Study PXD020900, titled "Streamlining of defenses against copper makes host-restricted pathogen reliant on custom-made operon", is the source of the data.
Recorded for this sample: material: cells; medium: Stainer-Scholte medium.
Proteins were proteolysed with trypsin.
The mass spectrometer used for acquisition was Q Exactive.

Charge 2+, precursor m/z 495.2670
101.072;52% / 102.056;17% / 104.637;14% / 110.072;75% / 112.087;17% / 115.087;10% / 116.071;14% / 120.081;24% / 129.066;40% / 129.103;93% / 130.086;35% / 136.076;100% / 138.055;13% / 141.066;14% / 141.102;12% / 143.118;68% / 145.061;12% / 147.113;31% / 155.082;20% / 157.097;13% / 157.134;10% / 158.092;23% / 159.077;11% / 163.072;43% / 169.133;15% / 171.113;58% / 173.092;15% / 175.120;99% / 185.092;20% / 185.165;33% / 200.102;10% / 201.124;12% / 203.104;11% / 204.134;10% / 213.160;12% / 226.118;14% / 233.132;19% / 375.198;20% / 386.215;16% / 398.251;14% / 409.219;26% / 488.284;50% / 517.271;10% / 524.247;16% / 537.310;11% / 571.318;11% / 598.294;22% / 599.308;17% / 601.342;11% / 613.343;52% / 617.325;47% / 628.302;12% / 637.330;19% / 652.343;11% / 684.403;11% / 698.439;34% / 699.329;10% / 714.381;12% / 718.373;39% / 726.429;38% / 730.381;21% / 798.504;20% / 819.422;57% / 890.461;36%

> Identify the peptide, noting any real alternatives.
VATTELAER
Estimated probability: 99%
Other possibilities: none

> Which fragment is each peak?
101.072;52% ? / 102.056;17% immonium E / 104.637;14% ? / 110.072;75% ? / 112.087;17% immonium R-NH3 / 115.087;10% ? / 116.071;14% ? / 120.081;24% ? / 129.066;40% ? / 129.103;93% ? / 130.086;35% ? / 136.076;100% ? / 138.055;13% ? / 141.066;14% ? / 141.102;12% ? / 143.118;68% a2 / 145.061;12% ? / 147.113;31% ? / 155.082;20% ? / 157.097;13% ? / 157.134;10% ? / 158.092;23% y1-NH3 / 159.077;11% ? / 163.072;43% ? / 169.133;15% ? / 171.113;58% b2 / 173.092;15% ? / 175.120;99% y1 / 185.092;20% ? / 185.165;33% ? / 200.102;10% ? / 201.124;12% ? / 203.104;11% ? / 204.134;10% ? / 213.160;12% ? / 226.118;14% ? / 233.132;19% ? / 375.198;20% y3 / 386.215;16% ? / 398.251;14% ? / 409.219;26% ? / 488.284;50% y4 / 517.271;10% ? / 524.247;16% ? / 537.310;11% ? / 571.318;11% ? / 598.294;22% ? / 599.308;17% y5-H2O / 601.342;11% ? / 613.343;52% ? / 617.325;47% y5 / 628.302;12% ? / 637.330;19% ? / 652.343;11% ? / 684.403;11% ? / 698.439;34% ? / 699.329;10% ? / 714.381;12% ? / 718.373;39% y6 / 726.429;38% ? / 730.381;21% ? / 798.504;20% ? / 819.422;57% y7 / 890.461;36% y8

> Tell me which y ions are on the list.
y1, y3, y4, y5, y6, y7 and y8.

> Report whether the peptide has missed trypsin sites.
Missed sites: 0.

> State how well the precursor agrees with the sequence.
We calculate m/z 495.2667, so the error is +0.5 ppm.